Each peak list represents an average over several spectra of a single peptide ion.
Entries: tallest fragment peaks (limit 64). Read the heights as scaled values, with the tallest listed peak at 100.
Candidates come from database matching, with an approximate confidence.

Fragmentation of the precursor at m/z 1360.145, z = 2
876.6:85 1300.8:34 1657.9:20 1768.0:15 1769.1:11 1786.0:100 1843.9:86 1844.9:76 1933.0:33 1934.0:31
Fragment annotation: 876.6 is y8 | 1300.8 is y12 | 1786.0 is y16 | 1933.0 is y17 | 1657.9 is b14 | 1843.9 is b16 | 1768.0 is y16-H2O | 1769.1 is y16-H2O isotope | 1844.9 is b16 isotope | 1934.0 is y17 isotope
Sequence: YDSVHGQFPC(cam)EVTHADGFLLIGEK (confidence 0.60)

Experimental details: The sample is from Plasmodium falciparum. MS/MS fragmentation: CID. Expect fragment mass errors of up to 0.5 m/z.